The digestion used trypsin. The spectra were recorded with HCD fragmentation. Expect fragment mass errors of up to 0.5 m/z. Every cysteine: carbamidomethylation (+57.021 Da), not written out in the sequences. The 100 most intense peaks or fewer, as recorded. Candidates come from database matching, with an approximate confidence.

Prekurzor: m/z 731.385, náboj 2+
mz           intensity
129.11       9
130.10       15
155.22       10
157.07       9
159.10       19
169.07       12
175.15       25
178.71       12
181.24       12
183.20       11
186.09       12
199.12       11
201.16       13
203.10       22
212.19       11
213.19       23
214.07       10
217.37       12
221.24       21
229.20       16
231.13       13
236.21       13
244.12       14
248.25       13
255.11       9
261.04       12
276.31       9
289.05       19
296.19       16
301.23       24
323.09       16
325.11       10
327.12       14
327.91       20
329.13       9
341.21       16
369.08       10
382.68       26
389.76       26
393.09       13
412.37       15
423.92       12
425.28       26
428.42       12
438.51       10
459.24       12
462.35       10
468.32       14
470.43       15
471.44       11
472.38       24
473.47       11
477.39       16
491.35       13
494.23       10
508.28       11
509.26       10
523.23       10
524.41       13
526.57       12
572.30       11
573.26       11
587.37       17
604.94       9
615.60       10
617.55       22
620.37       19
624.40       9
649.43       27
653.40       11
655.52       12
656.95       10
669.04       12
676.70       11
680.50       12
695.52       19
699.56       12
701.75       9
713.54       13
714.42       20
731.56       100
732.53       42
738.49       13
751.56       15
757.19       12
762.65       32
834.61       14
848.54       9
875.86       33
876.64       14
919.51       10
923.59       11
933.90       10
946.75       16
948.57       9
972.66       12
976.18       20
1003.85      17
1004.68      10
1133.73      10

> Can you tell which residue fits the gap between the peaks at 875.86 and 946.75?
The match is alanine (A): gap 70.89, residue mass 71.04.

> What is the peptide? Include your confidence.
IDTEGALLCQITK
Posterior probability: 99%

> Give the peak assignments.
- 129.11: y1-H2O
- 229.20: b2
- 248.25: y2
- 587.37: b6
- 649.43: y5
- 762.65: y6
- 875.86: y7
- 946.75: y8
- 1003.85: y9
- 1004.68: y9 iso1

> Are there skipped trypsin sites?
There are none.

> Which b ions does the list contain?
b2 and b6.

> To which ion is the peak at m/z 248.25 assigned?
The m/z 248.25 peak is y2, meaning the last 2 residues (TK), charge 1+.